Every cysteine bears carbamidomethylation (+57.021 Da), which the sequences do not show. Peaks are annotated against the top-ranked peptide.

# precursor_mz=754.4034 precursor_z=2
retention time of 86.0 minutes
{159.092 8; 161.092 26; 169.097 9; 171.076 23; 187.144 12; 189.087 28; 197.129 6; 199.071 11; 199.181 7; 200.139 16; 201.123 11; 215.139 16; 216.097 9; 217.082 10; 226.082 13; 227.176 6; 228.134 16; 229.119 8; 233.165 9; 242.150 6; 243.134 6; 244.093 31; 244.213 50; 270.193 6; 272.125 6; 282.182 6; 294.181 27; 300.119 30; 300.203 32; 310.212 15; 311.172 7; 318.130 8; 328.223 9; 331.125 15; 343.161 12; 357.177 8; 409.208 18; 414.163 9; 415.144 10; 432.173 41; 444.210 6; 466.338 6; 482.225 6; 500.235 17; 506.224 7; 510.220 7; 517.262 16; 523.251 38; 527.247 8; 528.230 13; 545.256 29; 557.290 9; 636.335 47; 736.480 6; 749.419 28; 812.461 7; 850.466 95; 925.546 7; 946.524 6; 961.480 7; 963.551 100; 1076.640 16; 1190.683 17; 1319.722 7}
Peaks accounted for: 294.181 -> y2 +FK, 409.208 -> y3 +D, 523.251 -> y4 +N, 636.335 -> y5 +L, 749.419 -> y6 +I, 850.466 -> y7 +T, 963.551 -> y8 +I, 1076.640 -> y9 +I, 1190.683 -> y10 +N, 1319.722 -> y11 +E, 189.087 -> b2 +TS, 318.130 -> b3 +E, 432.173 -> b4 +N, 545.256 -> b5 +I, 506.224 -> y4-17, 946.524 -> y8-17, 171.076 -> b2-18, 300.119 -> b3-18, 414.163 -> b4-18, 415.144 -> b4-17, 527.247 -> b5-18, 528.230 -> b5-17, 161.092 -> a2, 517.262 -> a5, 187.144 -> IT-28 internal, 197.129 -> IT-18 internal, 199.071 -> SE-18 internal, 199.181 -> II-28 internal, 200.139 -> NI-28 internal, 215.139 -> IT internal, 216.097 -> EN-28 internal, 217.082 -> SE internal, 226.082 -> EN-18 internal, 227.176 -> II internal, 228.134 -> NI internal, 244.093 -> EN internal, 310.212 -> IIT-18 internal, 328.223 -> IIT internal, 331.125 -> SEN internal, 343.161 -> LND internal, 357.177 -> ENI internal, 444.210 -> SENI internal
Suggested sequence: TSENIITILNDFK
P(correct): 99%
Calculated mass: 1506.7930 Da | Precursor mass error: -0.5 ppm | Explained intensity: 79% | Protein's organism: Entamoeba histolytica | Precursor neutral mass: 1506.792 Da

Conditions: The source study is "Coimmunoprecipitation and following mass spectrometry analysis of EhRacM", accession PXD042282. Taxonomy: Entamoeba histolytica HM-1:IMSS. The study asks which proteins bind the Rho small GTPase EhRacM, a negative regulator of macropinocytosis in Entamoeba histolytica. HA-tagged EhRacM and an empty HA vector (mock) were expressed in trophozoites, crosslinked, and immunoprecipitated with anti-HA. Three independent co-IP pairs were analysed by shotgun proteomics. Conditions of this sample: strain: HM-1:IMSS; material: trophozoites; genotype: empty vector (pEhEx-HA mock); treatment: DSP crosslinking; medium: BIS medium; extract: anti-HA co-immunoprecipitation eluate. The protease here was trypsin. Spectra from Orbitrap Fusion Lumos.